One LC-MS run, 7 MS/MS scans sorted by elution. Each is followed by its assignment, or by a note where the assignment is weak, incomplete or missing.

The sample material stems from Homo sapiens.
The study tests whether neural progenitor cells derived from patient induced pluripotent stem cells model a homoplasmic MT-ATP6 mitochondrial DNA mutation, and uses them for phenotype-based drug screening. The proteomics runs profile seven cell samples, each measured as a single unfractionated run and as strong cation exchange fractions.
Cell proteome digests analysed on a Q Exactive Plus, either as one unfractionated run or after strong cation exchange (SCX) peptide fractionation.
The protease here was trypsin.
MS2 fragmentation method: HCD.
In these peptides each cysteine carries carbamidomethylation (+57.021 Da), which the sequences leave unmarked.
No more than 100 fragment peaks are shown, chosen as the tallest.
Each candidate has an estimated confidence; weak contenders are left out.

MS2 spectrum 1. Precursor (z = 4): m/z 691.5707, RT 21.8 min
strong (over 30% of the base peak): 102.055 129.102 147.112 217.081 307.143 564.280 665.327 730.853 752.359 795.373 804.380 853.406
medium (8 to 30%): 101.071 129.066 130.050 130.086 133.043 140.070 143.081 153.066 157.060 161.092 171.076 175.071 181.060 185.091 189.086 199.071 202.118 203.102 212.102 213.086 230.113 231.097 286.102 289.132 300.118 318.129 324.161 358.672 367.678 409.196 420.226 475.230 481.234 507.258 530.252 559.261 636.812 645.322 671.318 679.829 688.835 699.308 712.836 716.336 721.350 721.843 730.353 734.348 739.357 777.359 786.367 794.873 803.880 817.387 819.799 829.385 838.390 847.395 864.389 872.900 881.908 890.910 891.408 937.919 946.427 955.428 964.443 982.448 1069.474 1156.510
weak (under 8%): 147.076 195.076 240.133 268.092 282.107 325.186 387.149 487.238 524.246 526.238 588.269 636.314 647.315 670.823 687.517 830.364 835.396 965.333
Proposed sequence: QTLKDKTGTDSNSTESSETSTGSLCK picked at isotope +1
Confidence: 0.90
Mods: only the fixed ones | Bonds covered: 15 of 25 | From protein: Formin-binding protein 4 (FNBP4, Q8N3X1) | Order taken from the database: Q1-T2, L3-N12
Annotated peaks: 147.112: y1, 307.143: y2, 420.226: y3, 507.258: y4, 564.280: y5, 665.327: y6, 752.359: y7, 853.406: y8, 982.448: y9, 1069.474: y10, 1156.510: y11, 230.113: b2, 645.322: b12++, 688.835: b13++, 739.357: b14++, 803.880: b15++, 847.395: b16++, 890.910: b17++, 955.428: b18++, 129.102: y1-H2O, 130.086: y1-NH3, 289.132: y2-H2O, 647.315: y6-H2O, 324.161: y6-H2O++, 734.348: y7-H2O, 367.678: y7-H2O++, 835.396: y8-H2O, 964.443: y9-H2O, 526.238: y10-H2O++, 212.102: b2-H2O, 213.086: b2-NH3, 636.314: b12-H2O++, 679.829: b13-H2O++, 730.353: b14-H2O++, 794.873: b15-H2O++, 795.373: b15-NH3++, 838.390: b16-H2O++, 881.908: b17-H2O++, 946.427: b18-H2O++, 101.071: a1, 202.118: a2, 147.076: internal-SS-CO, 157.060: internal-SS-H2O, 161.092: internal-ST-CO, 171.076: internal-ST-H2O, 175.071: internal-SS, 189.086: internal-ST, 199.071: internal-TD-H2O, 203.102: internal-TE-CO, 217.081: internal-TD, 231.097: internal-TE, 300.118: internal-STE-H2O, 318.129: internal-STE, 102.055: Imm-E, 133.043: Imm-C(cam), 636.812: b12-H2O++ iso1, 730.853: b14-H2O++ iso1, 804.380: b15++ iso1, 891.408: b17++ iso1

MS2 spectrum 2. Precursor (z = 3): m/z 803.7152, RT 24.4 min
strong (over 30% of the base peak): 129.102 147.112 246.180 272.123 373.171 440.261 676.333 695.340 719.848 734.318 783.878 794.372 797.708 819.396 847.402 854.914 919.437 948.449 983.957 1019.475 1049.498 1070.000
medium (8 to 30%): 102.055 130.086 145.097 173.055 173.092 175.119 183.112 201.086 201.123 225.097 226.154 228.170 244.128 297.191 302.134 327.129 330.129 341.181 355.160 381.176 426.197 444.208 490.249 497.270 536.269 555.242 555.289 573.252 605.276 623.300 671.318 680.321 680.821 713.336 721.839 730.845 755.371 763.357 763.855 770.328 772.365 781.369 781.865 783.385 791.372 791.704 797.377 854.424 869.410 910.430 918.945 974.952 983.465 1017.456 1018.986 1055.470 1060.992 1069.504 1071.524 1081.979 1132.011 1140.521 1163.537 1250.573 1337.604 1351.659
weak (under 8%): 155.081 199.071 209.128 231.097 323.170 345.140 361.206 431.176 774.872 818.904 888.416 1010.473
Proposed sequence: GDVTAEEAAGASPAKANGQEN(deam)GHVK
Confidence: 0.98
Mods: deamidation on N21 | Bonds covered: 13 of 24 | From protein: MARCKS-related protein (MARCKSL1, P49006) | Order taken from the database: G1-D2, G10-N17, G18-E20, G22-H23
Annotated peaks: 147.112: y1, 246.180: y2, 440.261: y4, 555.289: y5, 869.410: y8, 783.385: y16++, 818.904: y17++, 854.424: y18++, 918.945: y19++, 1018.986: y21++, 1069.504: y22++, 713.336: y22+++, 173.055: b2, 272.123: b3, 373.171: b4, 444.208: b5, 573.252: b6, 1132.011: b24++, 129.102: y1-H2O, 130.086: y1-NH3, 228.170: y2-H2O, 794.372: y7-H2O, 774.872: y16-NH3++, 910.430: y19-NH3++, 974.952: y20-NH3++, 1010.473: y21-NH3++, 1060.992: y22-NH3++, 355.160: b4-H2O, 426.197: b5-H2O, 555.242: b6-H2O, 244.128: a3, 797.708: p-H2O+++, 297.191: internal-PAK, 302.134: internal-TAE, 330.129: internal-AEE, 431.176: internal-TAEE, 102.055: Imm-E
Another precursor seems to contribute: KPDGVKESTESSNTTIEDEDVK, charge 3, m/z 803.38; its peaks: 226.154: b2, 341.181: b3, 361.206: y3, 490.249: y4, 497.270: b5, 605.276: y5, 734.318: y6, 847.402: y7, 948.449: y8, 1049.498: y9, 1071.524: b10, 1163.537: y10, 1250.573: y11, 1337.604: y12

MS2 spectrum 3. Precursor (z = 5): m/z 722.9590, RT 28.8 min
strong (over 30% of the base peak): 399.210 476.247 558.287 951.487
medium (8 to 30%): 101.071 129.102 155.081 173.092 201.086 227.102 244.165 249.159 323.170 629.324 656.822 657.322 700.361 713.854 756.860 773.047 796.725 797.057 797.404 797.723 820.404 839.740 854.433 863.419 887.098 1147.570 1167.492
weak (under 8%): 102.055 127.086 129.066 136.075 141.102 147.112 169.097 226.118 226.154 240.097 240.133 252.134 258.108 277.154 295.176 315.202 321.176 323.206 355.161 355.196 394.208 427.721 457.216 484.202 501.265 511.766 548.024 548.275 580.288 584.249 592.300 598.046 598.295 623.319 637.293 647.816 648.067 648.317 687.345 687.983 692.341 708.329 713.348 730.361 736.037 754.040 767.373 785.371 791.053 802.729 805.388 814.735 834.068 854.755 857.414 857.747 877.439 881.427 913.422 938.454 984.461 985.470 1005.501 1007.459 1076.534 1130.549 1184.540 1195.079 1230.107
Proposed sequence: AEPEKTEGAAEAKAEPPKAPEQEQAAPGPAAGGEAPK picked at isotope +1
Confidence: 0.90
Mods: none | Bonds covered: 23 of 36 | From protein: Brain acid soluble protein 1 (BASP1, P80723) | Order taken from the database: A1-E2, P3-E7, G8-A9, E11-A12, P17-Q22, G33-E34
Annotated peaks: 147.112: y1, 244.165: y2, 315.202: y3, 501.265: y5, 558.287: y6, 629.324: y7, 700.361: y8, 399.210: y9++, 854.433: y10, 427.721: y10++, 951.487: y11, 476.247: y11++, 511.766: y12++, 201.086: b2, 785.371: b7, 913.422: b9, 457.216: b9++, 984.461: b10, 1184.540: b12, 656.822: b13++, 692.341: b14++, 756.860: b15++, 805.388: b16++, 1130.549: b22++, 754.040: b22+++, 1195.079: b23++, 797.057: b23+++, 839.740: b24+++, 863.419: b25+++, 887.098: b26+++, 938.454: b28+++, 129.102: y1-H2O, 226.154: y2-H2O, 1005.501: y12-NH3, 1076.534: y13-NH3, 647.816: b13-H2O++, 173.092: a2, 127.086: internal-PG-CO, 129.066: internal-GA, 141.102: internal-AP-CO, 155.081: internal-PG, 169.097: internal-AP, 226.118: internal-APG, 227.102: internal-EP, 240.097: internal-EQ-H2O, 240.133: internal-AAP, 252.134: internal-PGP, 258.108: internal-EQ, 323.170: internal-APGP, 323.206: internal-PPK, 355.161: internal-PEQ, 355.196: internal-PEK, 394.208: internal-PGPAA, 484.202: internal-PEQE, 101.071: Imm-Q, 102.055: Imm-E, 648.317: b13-H2O++ iso1, 657.322: b13++ iso1, 985.470: b10 iso1

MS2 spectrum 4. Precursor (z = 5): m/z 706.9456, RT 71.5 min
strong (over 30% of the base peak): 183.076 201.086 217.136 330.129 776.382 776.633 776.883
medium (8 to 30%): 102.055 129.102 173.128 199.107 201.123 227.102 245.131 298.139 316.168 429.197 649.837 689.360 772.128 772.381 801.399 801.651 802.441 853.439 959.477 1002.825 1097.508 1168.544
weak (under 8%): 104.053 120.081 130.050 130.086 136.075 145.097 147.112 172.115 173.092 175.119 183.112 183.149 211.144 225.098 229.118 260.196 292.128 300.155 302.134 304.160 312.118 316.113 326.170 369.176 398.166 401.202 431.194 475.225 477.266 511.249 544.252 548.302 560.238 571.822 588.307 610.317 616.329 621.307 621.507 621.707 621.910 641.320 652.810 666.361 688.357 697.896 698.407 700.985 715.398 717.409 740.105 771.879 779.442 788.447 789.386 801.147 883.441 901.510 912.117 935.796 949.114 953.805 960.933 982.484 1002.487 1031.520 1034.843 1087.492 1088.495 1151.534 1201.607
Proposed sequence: (ac)-SAEVPEAASAEEQKEMEDKVTSPEKAEEAKLK
Confidence: 0.99
Mods: acetylation on the N-terminus | Bonds covered: 16 of 31 | From protein: cAMP-regulated phosphoprotein 19 (ARPP19, P56211) | Order taken from the database: S9-K14, E15-D18, V20-S22, P23-K25, E27-K30
Annotated peaks: 147.112: y1, 260.196: y2, 717.409: y6, 788.447: y7, 571.822: y10++, 715.398: y13++, 477.266: y13+++, 779.442: y14++, 1031.520: y18++, 912.117: y24+++, 935.796: y25+++, 959.477: y26+++, 1002.487: y27+++, 1034.843: y28+++, 130.050: b1, 201.086: b2, 330.129: b3, 429.197: b4, 129.102: y1-H2O, 130.086: y1-NH3, 183.076: b2-H2O, 312.118: b3-H2O, 102.055: a1, 173.092: a2, 302.134: a3, 401.202: a4, 298.139: internal-PEA, 300.155: internal-AEV, 326.170: internal-EVP, 369.176: internal-PEAA, 104.053: Imm-M, 1002.825: y27+++ iso1

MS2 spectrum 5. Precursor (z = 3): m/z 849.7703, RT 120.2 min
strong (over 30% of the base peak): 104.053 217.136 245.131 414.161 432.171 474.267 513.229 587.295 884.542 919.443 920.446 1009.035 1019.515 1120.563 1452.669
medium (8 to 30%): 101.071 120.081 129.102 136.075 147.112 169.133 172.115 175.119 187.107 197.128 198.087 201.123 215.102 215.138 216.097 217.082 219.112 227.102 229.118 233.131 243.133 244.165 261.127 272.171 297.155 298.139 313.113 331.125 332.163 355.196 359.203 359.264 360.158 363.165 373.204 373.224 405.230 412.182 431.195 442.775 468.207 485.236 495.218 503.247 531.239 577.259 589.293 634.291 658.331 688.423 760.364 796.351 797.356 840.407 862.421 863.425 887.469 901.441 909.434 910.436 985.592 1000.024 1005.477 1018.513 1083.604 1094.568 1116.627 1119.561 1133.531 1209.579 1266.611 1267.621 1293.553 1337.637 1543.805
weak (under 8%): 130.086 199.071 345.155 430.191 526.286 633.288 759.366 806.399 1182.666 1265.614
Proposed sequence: TDNTVPFKTPSNEMTPVTIDLVK
Confidence: 0.99
Mods: none | Bonds covered: 11 of 22 | From protein: PAX3- and PAX7-binding protein 1 (PAXBP1, Q9Y5B6) | Order taken from the database: T1-D2, P6-T9, P10-E13, P16-V17, T18-D20, L21-V22
Annotated peaks: 147.112: y1, 359.264: y3, 688.423: y6, 884.542: y8, 442.775: y8++, 985.592: y9, 1116.627: y10, 1543.805: y14, 1009.035: y18++, 217.082: b2, 331.125: b3, 432.171: b4, 531.239: b5, 129.102: y1-H2O, 130.086: y1-NH3, 1000.024: y18-H2O++, 199.071: b2-H2O, 313.113: b3-H2O, 414.161: b4-H2O, 513.229: b5-H2O, 503.247: a5, 373.224: internal-PFK, 430.191: internal-DNTV, 474.267: internal-PFKT, 526.286: internal-PVTID, 104.053: Imm-M, 120.081: Imm-F

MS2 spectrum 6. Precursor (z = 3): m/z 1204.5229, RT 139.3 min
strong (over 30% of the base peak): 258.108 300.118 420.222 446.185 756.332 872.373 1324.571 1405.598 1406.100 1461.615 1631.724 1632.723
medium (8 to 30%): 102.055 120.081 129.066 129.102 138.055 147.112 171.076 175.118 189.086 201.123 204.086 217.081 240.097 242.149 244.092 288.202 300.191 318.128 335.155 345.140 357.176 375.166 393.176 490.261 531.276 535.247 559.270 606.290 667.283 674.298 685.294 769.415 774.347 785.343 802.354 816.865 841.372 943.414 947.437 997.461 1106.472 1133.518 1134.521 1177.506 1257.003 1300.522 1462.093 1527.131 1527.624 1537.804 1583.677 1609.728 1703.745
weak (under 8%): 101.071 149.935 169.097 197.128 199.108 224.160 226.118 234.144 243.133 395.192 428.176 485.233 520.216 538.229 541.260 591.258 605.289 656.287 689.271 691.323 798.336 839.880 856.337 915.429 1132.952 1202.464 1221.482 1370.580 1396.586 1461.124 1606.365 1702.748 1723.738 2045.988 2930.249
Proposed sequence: TSEQLDQPISACCFNHNGN(deam)IFAYASSYDWSK
Confidence: 0.50
Competing matches: TSEQLDQPISACCFNHN(deam)GNIFAYASSYDWSK (confidence 0.50)
From protein: mRNA export factor RAE1 (RAE1, P78406)
Annotated peaks under the best match: 147.112: y1, 234.144: y2, 420.222: y3, 535.247: y4, 785.343: y6, 393.176: y6++, 872.373: y7, 943.414: y8, 1106.472: y9, 1177.506: y10, 1324.571: y11, 1609.728: y14, 1723.738: y15, 1221.482: y20++, 1257.003: y21++, 1300.522: y22++, 1405.598: y24++, 1527.131: y26++, 1583.677: y27++, 189.086: b2, 318.128: b3, 446.185: b4, 559.270: b5, 674.298: b6, 802.354: b7, 1370.580: b24++, 129.102: y1-H2O, 1132.952: y19-NH3++, 1396.586: y24-H2O++, 1461.124: y25-NH3++, 171.076: b2-H2O, 300.118: b3-H2O, 428.176: b4-H2O, 541.260: b5-H2O, 656.287: b6-H2O, 531.276: a5, 201.123: internal-IS, 217.081: internal-SE, 226.118: internal-QP, 240.097: internal-EQ-H2O, 242.149: internal-QL, 244.092: internal-DQ, 258.108: internal-EQ, 345.140: internal-SEQ, 357.176: internal-QLD, 485.233: internal-QLDQ, 689.271: internal-PISACC, 101.071: Imm-Q, 102.055: Imm-E, 120.081: Imm-F, 1406.100: y24++ iso1, 1527.624: y26++ iso1

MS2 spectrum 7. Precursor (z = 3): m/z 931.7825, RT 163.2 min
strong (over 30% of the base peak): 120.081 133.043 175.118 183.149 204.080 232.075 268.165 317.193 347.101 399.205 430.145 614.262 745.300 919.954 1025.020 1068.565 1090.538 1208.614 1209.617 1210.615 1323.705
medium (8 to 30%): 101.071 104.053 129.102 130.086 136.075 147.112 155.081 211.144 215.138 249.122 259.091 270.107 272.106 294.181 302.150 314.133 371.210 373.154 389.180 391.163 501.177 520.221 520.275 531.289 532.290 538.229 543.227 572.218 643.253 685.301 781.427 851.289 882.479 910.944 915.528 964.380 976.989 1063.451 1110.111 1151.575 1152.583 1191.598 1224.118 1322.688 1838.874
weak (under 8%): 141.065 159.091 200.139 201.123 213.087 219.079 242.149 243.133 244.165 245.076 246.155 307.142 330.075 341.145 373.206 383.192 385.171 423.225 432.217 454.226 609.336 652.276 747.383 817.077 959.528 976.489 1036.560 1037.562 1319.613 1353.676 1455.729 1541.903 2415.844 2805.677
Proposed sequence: CADPGLMPLPDTATGLDWTHLVDAAR
Confidence: 0.99
Mods: only the fixed ones | Bonds covered: 16 of 25 | From protein: Signal-induced proliferation-associated 1-like protein 2 (SIPA1L2, Q9P2F8) | Order taken from the database: C1-A2, P4-G5, P10-T14, G15-D17, H20-L21
Annotated peaks: 175.118: y1, 246.155: y2, 317.193: y3, 432.217: y4, 531.289: y5, 781.427: y7, 882.479: y8, 1068.565: y9, 1353.676: y12, 1838.874: y17, 919.954: y17++, 976.489: y18++, 1025.020: y19++, 1090.538: y20++, 1224.118: y23++, 232.075: b2, 347.101: b3, 501.177: b5, 614.262: b6, 745.300: b7, 910.944: y17-H2O++, 133.043: a1, 204.080: a2, 155.081: internal-PG, 183.149: internal-PL-CO, 211.144: internal-PL, 213.087: internal-DP, 268.165: internal-PGL, 270.107: internal-DPG, 302.150: internal-GLM, 314.133: internal-PDT, 341.145: internal-ADPG, 383.192: internal-DPGL, 385.171: internal-PDTA, 399.205: internal-PGLM, 423.225: internal-PLPD, 104.053: Imm-M, 159.091: Imm-W, 976.989: y18++ iso1